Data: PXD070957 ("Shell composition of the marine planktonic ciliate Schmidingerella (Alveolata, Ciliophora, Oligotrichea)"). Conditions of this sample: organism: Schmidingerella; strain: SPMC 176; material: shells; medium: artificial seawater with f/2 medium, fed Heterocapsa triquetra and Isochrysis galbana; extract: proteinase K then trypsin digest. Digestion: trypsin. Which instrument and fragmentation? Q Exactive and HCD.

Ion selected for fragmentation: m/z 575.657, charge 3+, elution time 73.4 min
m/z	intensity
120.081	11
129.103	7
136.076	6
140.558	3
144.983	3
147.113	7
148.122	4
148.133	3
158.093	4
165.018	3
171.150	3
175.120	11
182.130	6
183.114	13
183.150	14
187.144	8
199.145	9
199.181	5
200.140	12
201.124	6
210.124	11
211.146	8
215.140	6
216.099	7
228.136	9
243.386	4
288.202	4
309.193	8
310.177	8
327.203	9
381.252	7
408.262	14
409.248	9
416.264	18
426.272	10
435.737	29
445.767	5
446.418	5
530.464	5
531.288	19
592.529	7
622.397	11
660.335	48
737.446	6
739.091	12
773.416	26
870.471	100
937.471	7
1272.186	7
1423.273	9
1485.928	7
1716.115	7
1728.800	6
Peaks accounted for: [(175.120, "y1 +R"), (288.202, "y2 +L"), (416.264, "y3 +Q"), (531.288, "y4 +D"), (660.335, "y5 +E"), (773.416, "y6 +L"), (870.471, "y7 +P"), (435.737, "y7^2"), (228.136, "b2 +QV"), (327.203, "b3 +V"), (426.272, "b4 +V"), (158.093, "y1-NH3"), (210.124, "b2-H2O"), (309.193, "b3-H2O"), (310.177, "b3-NH3"), (408.262, "b4-H2O"), (409.248, "b4-NH3"), (622.397, "b6-H2O"), (200.140, "a2"), (171.150, "internal VV-CO"), (183.150, "internal PL-CO"), (187.144, "internal LT-CO"), (199.145, "internal VV"), (211.146, "internal PL"), (215.140, "internal LT"), (216.099, "internal TN")]
Leading candidate: QVVVLTNTPLEDQLR (very high, 99%)
Calculated monoisotopic mass: 1723.9468 Da
Intensity explained: 71%
Measured neutral mass: 1723.949 Da
Specificity: one end was not made by the enzyme